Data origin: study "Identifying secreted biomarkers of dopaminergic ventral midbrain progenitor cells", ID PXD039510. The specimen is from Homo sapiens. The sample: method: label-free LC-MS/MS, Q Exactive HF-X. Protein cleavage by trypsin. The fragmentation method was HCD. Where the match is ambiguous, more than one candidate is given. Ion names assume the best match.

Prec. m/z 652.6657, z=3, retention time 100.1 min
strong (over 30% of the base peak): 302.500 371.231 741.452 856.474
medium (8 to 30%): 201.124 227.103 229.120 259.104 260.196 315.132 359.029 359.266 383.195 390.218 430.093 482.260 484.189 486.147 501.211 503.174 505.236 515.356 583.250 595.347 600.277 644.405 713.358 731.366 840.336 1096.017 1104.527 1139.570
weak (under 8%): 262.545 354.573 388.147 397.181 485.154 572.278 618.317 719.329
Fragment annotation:
m/z 260.20: y2
m/z 359.27: y3
m/z 515.36: y5
m/z 644.41: y6
m/z 741.45: y7
m/z 371.23: y7^2+
m/z 856.47: y8
m/z 501.21: b4
m/z 600.28: b5
m/z 713.36: b6
m/z 1139.57: y11-17
m/z 484.19: b4-17
m/z 583.25: b5-17
m/z 201.12: IS internal
m/z 227.10: PE internal
m/z 229.12: EV internal
m/z 259.10: SGN internal
m/z 315.13: GQE internal
m/z 383.20: PEGV internal
m/z 388.15: SGNE internal
m/z 482.26: PEGVV internal
m/z 595.35: PEGVVL internal
Peptide candidates: {"WGQEVISGNEDPEGVVLK": 0.99}
Modified residues: none; Elemental formula: C86H134N22O30; Calculated mass: 1954.9636 Da; Bond coverage: 9 of 17; Protein match: Epithelial discoidin domain-containing receptor 1 (DDR1, Q08345); Location: 136-153; Measured neutral mass: 1954.975 Da